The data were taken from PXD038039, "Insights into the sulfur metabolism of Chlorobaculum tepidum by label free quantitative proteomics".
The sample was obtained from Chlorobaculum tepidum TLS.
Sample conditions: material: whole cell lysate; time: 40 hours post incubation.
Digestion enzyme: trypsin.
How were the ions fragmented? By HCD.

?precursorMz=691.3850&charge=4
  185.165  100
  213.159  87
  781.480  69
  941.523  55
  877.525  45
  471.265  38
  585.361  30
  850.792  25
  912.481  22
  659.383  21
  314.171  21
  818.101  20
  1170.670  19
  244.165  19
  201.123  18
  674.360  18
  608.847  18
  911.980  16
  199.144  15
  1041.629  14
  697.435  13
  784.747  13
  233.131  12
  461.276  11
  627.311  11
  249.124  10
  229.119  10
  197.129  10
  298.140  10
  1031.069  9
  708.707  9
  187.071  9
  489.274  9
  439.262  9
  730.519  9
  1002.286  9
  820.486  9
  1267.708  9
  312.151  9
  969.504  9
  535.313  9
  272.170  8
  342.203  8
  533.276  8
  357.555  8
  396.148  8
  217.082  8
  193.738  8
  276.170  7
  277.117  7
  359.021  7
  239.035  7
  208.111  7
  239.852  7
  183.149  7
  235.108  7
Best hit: LVVVDISTIKEYADFKPM(ox)VVINPR
Confidence: fairly high, 90%
Chemical formula: C127H208N30O36S; Theoretical neutral mass: 2761.5088 Da; Mass error: +0.7 ppm; Explained intensity: 49%; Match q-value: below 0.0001
Annotation: a2 = 185.165, b2 = 213.159, y8 = 941.523, y8-CH4SO = 877.525, y8++ = 471.265, y22+++ = 850.792, y15++ iso1 = 912.481, int(VVD) = 314.171, y10++ = 608.847, y15++ = 911.980, y6 = 697.435, y20+++ = 784.747, y18+++ = 708.707, y11-CH4SO = 1267.708, y9++ = 535.313, y2 = 272.170
Looks chimeric with: LVEFLPVPVIEK/2 at m/z 691.92, with b3 = 342.203, y5 = 585.361, y7 = 781.480, y9 = 1041.629, y10 = 1170.670